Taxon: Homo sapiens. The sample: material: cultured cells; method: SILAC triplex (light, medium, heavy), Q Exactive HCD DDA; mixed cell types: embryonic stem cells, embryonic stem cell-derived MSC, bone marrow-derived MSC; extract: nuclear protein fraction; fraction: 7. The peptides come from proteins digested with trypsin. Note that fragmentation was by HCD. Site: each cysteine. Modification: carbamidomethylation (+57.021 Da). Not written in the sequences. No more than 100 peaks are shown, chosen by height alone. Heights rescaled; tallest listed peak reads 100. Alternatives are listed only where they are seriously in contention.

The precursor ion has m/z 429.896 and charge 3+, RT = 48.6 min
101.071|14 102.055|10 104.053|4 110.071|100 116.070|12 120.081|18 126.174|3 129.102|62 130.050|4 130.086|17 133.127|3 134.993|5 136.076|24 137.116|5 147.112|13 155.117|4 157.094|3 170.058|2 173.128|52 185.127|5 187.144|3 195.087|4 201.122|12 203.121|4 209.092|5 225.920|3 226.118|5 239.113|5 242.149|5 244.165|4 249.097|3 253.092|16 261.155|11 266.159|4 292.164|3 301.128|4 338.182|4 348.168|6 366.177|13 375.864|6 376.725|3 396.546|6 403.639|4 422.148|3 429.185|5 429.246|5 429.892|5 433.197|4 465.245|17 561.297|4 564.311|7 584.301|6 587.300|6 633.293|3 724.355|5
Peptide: HDLVVYKGDNK
Match confidence: 0.99
Modifications: none
Elemental formula: C57H90N16O18
Taxon: Homo sapiens
Neutral mass: 1286.666 Da
Order taken from the database: H1-D2, K7-D9
Peak assignments: 110.071 is imm(H), 129.102 is y1-H2O, 130.086 is y1-NH3, 136.076 is imm(Y), 147.112 is y1, 253.092 is b2, 261.155 is y2, 292.164 is internal-YK, 338.182 is a3, 348.168 is b3-H2O, 366.177 is b3, 429.892 is prec+++, 465.245 is b4, 561.297 is y5, 564.311 is b5, 724.355 is y6